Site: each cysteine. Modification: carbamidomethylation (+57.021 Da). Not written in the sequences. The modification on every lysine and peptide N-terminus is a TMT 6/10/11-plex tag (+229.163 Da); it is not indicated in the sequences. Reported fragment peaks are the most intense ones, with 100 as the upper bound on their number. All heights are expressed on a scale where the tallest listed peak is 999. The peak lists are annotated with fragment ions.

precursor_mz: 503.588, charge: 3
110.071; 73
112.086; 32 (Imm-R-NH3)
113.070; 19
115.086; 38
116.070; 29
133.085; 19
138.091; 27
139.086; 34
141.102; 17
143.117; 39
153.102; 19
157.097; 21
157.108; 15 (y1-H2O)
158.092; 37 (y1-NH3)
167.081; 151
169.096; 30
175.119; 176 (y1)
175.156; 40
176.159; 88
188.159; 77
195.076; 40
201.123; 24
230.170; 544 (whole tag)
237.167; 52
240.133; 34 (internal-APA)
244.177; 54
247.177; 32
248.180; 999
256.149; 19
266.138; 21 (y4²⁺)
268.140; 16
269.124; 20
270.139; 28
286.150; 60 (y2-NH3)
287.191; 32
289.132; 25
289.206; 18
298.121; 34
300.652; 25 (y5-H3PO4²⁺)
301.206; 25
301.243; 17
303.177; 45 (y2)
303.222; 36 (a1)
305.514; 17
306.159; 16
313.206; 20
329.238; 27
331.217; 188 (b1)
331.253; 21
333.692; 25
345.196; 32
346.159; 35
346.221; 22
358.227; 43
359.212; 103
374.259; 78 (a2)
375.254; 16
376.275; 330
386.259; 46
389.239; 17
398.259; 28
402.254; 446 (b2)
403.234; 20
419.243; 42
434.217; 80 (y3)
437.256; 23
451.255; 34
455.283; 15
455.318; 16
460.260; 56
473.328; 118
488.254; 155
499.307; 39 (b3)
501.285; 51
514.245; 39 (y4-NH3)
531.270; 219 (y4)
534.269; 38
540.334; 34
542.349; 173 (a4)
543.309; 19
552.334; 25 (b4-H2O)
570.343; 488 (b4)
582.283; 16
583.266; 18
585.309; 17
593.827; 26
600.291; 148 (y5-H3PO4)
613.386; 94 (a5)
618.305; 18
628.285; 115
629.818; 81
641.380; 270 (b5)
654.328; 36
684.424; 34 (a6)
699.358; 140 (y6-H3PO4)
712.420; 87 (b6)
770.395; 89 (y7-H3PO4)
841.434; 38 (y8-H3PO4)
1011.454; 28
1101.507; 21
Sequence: TAPAAAVS(ph)PMQR (confidence 99%)
Modifications: phosphorylation on S8 | Calculated mass: 1507.7421 Da | Bond coverage: 10 of 11 | Source protein: Cytospin-B (SPECC1, Q5M775) | Position in protein: 856-867 | Observed mass: 1507.742 Da | Order taken from the database: V7-S8

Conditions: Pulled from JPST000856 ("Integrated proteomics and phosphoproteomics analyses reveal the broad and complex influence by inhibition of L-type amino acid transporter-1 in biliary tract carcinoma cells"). Species: Homo sapiens. Recorded for this sample: strain: KKU-213; material: biliary tract cancer cells; extract: IMAC phosphopeptide enrichment. The proteins were cleaved with trypsin. Instrument used: Q Exactive.